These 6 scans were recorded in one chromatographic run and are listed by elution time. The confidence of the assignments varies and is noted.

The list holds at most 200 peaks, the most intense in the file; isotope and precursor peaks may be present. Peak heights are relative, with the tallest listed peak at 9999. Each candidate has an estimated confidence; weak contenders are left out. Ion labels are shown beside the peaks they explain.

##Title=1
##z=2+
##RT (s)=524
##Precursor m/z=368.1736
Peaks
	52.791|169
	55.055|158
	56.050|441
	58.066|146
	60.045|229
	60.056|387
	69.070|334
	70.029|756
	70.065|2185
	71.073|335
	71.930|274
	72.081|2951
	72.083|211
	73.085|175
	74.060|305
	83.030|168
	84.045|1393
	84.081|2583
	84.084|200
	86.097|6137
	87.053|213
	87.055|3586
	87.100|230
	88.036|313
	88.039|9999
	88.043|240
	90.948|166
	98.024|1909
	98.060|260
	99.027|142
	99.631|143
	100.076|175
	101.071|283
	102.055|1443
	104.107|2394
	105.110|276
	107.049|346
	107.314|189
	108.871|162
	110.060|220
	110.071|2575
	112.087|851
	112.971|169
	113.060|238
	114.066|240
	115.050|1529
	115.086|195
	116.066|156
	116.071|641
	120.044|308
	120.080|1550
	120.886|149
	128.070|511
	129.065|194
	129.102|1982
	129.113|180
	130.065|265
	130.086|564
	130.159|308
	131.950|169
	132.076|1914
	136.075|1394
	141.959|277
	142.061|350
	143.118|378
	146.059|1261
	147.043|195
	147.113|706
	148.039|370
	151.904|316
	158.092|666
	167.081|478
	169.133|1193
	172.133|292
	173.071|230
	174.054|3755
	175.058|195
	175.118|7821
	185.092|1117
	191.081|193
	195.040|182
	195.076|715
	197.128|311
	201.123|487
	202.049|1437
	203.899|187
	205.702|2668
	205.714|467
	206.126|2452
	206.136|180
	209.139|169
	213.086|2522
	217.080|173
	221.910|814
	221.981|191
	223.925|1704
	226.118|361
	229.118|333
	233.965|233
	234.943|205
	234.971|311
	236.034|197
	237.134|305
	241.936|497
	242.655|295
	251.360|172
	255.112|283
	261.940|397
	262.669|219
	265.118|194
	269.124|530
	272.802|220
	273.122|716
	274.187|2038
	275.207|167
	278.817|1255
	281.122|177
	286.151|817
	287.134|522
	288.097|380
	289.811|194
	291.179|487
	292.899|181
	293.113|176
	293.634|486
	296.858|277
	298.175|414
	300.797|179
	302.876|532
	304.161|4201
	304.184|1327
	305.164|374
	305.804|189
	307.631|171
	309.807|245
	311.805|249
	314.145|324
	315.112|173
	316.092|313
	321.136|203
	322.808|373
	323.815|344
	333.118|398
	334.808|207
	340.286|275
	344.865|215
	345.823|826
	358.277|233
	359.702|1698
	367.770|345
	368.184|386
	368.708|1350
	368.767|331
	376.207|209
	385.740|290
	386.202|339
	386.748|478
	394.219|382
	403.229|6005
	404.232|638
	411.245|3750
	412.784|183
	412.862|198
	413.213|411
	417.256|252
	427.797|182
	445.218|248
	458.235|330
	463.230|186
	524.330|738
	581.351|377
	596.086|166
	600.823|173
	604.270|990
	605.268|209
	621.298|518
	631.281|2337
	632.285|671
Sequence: none found

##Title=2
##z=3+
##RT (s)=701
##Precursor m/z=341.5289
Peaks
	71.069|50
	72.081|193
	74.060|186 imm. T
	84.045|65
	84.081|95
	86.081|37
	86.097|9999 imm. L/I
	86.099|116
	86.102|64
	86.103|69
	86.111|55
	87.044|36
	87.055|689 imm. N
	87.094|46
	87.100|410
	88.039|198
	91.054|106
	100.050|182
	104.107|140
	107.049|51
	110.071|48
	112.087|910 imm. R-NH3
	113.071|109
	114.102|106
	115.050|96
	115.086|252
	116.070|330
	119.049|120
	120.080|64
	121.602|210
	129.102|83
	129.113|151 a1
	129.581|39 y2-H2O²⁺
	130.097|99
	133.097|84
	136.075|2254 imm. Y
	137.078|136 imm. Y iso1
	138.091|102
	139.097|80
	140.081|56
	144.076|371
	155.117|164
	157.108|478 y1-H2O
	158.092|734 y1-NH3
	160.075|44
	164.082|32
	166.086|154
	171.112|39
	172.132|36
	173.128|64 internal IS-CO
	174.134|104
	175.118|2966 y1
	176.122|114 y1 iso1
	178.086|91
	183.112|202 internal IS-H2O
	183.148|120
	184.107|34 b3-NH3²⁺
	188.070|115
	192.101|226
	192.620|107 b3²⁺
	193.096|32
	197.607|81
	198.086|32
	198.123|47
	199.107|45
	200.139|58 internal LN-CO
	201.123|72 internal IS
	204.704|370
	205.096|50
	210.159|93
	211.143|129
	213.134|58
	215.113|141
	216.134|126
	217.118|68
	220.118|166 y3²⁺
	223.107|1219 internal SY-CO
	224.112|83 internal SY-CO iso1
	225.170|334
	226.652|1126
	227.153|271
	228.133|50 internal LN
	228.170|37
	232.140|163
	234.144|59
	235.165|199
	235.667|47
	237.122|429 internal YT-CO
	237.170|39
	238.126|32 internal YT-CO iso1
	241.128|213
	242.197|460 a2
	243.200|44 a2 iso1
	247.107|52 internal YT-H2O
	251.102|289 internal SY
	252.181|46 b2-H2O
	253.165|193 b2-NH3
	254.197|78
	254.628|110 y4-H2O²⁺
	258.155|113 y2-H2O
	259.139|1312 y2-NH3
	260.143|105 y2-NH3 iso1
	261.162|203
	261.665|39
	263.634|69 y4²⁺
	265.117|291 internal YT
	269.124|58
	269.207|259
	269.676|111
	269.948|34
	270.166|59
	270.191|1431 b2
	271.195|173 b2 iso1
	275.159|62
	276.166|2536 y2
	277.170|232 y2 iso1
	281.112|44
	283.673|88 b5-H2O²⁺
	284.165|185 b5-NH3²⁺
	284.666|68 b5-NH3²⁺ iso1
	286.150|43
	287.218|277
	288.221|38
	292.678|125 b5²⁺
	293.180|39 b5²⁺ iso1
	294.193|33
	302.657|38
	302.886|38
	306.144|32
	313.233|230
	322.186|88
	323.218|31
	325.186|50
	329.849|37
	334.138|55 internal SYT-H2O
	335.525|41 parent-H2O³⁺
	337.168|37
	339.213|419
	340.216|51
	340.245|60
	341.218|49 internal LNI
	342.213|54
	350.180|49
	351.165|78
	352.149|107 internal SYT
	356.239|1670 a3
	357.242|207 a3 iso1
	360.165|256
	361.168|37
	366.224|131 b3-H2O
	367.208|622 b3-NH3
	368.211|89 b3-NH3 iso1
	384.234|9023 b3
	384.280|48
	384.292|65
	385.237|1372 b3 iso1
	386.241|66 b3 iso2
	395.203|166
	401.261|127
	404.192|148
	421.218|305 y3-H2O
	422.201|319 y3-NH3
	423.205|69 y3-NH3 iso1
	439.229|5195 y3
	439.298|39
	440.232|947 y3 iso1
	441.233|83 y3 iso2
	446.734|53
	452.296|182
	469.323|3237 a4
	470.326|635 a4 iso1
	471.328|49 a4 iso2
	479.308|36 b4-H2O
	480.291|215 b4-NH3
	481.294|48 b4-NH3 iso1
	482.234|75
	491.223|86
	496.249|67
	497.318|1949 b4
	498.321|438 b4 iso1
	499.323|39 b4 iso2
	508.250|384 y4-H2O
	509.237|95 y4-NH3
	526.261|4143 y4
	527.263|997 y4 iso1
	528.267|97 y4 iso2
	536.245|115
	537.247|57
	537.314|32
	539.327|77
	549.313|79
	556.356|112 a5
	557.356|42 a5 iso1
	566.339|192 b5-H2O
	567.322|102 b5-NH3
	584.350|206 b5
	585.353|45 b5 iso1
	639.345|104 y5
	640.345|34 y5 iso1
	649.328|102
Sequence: RLNISYTR
Match confidence: confident, 99%

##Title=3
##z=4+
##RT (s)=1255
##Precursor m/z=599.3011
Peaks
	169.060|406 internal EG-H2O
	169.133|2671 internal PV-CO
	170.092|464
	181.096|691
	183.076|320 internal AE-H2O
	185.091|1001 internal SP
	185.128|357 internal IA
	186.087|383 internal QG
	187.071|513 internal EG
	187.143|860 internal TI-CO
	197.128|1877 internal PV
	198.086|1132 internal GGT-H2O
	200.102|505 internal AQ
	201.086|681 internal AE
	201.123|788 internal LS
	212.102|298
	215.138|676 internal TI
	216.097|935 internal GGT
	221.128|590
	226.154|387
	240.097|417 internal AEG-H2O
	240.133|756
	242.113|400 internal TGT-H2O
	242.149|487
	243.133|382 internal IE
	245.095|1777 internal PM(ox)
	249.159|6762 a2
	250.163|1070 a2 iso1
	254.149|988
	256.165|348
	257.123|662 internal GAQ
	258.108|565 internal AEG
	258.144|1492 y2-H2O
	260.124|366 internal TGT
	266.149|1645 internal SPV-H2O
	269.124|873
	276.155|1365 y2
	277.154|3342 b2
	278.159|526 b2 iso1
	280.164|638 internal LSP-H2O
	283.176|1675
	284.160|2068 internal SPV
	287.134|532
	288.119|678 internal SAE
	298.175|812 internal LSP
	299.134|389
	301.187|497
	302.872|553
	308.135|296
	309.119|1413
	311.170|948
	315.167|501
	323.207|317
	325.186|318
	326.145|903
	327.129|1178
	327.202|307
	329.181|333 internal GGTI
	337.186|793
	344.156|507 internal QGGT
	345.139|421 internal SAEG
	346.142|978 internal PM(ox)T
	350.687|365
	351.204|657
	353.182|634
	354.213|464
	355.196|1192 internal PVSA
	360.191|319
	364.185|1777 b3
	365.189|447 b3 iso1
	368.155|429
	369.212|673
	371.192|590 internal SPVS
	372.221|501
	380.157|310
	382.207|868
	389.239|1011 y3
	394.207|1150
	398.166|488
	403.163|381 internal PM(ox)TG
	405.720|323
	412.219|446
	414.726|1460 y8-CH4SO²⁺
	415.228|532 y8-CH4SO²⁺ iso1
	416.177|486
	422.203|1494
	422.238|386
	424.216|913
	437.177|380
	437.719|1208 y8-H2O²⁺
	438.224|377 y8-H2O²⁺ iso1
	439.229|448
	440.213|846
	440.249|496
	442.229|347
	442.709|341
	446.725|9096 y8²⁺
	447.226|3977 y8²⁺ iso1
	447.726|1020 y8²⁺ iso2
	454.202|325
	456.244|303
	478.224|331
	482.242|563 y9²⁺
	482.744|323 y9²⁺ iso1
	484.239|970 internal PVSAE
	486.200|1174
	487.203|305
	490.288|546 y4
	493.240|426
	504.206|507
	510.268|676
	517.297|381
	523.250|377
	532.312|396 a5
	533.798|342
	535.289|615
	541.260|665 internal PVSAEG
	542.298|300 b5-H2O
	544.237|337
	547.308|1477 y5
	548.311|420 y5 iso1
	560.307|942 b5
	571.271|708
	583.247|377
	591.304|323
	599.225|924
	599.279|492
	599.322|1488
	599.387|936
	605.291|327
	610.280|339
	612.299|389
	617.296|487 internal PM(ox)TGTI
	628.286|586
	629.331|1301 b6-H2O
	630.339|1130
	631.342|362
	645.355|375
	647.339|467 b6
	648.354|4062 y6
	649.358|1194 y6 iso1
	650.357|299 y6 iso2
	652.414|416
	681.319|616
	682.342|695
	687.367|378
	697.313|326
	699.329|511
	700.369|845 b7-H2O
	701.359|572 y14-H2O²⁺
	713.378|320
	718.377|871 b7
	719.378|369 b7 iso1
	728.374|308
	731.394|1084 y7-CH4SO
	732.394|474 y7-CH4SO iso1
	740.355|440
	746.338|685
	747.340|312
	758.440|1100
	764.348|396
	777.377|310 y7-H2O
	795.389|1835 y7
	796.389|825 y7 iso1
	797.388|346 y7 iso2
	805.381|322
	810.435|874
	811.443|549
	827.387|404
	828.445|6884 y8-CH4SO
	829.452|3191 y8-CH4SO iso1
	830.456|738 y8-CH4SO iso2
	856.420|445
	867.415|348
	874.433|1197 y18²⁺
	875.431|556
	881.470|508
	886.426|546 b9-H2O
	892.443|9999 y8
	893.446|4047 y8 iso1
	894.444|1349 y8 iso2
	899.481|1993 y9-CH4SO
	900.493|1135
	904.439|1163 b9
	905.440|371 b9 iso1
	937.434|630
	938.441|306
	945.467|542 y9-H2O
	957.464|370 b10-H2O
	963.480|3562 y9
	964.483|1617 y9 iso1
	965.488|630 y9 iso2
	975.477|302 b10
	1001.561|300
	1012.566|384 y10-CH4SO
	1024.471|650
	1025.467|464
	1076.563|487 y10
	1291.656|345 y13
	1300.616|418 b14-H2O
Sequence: YLSPVSAEGAQGGTIAPM(ox)TGTIEK
Match confidence: confident, 99%

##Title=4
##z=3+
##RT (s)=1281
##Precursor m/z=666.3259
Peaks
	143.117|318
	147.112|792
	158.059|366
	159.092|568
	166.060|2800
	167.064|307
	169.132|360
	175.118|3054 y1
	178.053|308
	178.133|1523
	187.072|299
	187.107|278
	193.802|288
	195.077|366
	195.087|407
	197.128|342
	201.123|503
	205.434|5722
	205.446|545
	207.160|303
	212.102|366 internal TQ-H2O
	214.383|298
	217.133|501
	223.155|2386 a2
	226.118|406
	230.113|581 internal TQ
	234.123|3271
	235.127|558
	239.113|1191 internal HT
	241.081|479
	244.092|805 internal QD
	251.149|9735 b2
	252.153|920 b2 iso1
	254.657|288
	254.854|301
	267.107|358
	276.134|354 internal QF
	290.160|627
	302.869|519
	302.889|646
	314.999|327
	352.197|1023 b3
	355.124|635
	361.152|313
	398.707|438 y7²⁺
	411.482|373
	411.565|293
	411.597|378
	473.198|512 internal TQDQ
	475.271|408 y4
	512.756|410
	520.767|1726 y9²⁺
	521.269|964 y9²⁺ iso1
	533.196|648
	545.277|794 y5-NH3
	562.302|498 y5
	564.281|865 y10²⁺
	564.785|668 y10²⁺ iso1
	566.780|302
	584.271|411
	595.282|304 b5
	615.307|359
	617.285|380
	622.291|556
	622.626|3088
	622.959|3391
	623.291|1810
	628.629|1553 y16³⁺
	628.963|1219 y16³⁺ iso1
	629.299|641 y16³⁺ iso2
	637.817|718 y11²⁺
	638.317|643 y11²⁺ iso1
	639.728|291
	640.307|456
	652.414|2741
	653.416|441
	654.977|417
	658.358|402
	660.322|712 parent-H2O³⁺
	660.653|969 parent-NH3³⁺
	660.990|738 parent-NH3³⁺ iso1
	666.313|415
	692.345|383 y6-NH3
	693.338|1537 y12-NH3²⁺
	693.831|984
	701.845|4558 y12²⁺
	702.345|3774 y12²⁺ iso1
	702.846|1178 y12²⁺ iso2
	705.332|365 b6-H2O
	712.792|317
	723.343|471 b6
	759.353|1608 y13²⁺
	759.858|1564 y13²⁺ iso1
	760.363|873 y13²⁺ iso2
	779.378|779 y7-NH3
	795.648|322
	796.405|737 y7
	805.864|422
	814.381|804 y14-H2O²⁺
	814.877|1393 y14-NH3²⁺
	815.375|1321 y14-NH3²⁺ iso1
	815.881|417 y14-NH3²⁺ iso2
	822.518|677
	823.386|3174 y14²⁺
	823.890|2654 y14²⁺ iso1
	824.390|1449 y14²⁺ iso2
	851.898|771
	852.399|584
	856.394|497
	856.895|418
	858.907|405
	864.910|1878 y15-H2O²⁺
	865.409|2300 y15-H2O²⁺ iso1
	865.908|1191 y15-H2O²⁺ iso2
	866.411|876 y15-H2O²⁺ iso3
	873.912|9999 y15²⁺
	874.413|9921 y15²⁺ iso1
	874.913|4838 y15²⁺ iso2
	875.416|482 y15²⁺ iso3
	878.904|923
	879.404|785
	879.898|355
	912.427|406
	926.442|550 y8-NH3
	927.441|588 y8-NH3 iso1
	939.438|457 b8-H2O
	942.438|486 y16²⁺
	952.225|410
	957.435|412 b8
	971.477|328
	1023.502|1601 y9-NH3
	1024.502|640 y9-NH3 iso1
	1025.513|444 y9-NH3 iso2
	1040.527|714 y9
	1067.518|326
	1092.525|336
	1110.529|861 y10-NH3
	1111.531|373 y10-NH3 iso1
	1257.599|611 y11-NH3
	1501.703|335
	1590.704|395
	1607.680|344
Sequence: LHTQDQFSPFSFSSGRR
Match confidence: confident, 99%

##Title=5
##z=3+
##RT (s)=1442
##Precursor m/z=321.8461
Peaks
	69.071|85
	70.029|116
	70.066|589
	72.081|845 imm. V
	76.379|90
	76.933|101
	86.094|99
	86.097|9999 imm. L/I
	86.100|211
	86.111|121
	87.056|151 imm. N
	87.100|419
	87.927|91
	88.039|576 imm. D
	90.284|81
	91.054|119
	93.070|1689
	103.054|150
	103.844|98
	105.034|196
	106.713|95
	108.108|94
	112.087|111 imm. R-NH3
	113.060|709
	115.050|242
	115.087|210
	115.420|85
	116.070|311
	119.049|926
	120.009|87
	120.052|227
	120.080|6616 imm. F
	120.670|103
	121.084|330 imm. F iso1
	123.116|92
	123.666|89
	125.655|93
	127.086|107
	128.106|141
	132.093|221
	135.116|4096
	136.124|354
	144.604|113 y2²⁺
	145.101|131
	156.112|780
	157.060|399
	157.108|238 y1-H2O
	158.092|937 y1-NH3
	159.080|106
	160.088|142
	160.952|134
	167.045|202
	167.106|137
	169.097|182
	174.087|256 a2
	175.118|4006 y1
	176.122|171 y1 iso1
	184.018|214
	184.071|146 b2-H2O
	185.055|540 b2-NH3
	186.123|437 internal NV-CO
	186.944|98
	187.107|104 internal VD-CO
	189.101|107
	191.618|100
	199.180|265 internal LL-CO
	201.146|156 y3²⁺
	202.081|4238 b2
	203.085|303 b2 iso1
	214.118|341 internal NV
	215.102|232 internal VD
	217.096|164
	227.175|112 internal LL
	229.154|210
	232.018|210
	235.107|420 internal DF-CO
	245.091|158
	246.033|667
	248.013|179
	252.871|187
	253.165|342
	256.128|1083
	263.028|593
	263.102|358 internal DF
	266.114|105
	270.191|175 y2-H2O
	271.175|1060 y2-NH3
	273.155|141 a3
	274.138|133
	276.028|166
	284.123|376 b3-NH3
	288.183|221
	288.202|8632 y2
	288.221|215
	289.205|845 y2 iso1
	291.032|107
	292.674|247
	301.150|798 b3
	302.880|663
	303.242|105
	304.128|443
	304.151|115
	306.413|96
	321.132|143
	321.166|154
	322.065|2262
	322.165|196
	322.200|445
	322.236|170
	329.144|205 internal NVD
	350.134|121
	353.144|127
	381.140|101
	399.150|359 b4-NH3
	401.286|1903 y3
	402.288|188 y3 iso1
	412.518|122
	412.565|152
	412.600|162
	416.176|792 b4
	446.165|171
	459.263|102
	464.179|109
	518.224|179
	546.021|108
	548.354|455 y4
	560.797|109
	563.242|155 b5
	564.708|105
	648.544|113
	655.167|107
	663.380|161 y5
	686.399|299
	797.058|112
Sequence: SNVDFLLR
Match confidence: confident, 99%

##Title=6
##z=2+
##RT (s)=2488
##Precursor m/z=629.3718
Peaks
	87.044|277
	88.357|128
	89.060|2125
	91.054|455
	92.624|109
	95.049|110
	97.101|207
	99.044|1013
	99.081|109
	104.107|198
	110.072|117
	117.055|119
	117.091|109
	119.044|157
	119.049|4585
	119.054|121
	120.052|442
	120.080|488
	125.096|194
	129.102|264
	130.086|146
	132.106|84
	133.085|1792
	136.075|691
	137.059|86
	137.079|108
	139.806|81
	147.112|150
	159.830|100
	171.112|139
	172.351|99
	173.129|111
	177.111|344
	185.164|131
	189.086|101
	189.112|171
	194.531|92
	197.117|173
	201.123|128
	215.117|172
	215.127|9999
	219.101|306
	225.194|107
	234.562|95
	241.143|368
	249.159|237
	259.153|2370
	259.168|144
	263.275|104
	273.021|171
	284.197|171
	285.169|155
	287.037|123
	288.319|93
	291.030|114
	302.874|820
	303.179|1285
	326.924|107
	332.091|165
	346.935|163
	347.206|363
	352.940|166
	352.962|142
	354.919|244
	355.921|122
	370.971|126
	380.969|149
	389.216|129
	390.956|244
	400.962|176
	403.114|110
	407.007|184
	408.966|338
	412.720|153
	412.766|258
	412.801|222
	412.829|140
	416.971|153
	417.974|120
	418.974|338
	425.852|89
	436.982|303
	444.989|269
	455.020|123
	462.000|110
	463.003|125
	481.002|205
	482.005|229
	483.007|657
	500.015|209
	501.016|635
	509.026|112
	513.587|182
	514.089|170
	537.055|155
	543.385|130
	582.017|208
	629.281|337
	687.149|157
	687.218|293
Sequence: no confident match

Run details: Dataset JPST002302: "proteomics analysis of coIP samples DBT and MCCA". Taxonomy: Mus musculus. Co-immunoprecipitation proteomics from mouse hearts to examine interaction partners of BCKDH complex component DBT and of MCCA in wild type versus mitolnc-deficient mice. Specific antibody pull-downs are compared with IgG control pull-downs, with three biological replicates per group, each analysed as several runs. Recorded for this sample: treatment: anti-MCCA antibody pull-down. Digested with trypsin. MS/MS on Q Exactive, fragmentation by HCD.